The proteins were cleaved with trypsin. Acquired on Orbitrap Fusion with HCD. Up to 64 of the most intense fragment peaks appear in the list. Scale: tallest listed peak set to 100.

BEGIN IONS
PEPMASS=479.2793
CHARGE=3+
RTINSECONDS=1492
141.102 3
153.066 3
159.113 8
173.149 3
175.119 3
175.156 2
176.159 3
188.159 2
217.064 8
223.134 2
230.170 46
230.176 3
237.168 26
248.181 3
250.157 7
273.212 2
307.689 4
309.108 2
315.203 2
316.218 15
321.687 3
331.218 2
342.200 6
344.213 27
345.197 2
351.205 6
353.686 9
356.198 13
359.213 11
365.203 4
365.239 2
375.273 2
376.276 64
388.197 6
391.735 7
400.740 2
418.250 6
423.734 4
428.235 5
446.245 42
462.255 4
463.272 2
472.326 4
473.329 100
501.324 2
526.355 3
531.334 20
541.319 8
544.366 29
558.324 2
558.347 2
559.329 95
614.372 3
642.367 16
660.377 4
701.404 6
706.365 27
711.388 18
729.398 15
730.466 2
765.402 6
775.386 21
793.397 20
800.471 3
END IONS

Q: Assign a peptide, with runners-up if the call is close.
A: [TMT6plex]-ESLM[Oxidation]SVAPK[TMT6plex]
Estimated confidence: 0.99

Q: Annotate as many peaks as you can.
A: 376.276 = y1, 473.329 = y2, 237.168 = y2²⁺, 544.366 = y3, 730.466 = y5, 359.213 = b1, 446.245 = b2, 559.329 = b3, 706.365 = b4, 793.397 = b5, 526.355 = y3-H2O, 428.235 = b2-H2O, 541.319 = b3-H2O, 642.367 = b4-CH4SO, 729.398 = b5-CH4SO, 775.386 = b5-H2O, 331.218 = a1, 418.250 = a2, 531.334 = a3, 765.402 = a5, 230.170 = intact tag

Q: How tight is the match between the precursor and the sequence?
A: From the calculated m/z, 479.2792, an error of +0.2 ppm follows.

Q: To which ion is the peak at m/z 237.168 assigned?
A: The annotation at m/z 237.168 is y2²⁺, which stands for the last 2 residues (PK), charge 2+.

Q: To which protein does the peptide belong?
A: 4-aminobutyrate aminotransferase, mitochondrial (Abat, P50554), residues 145 to 153.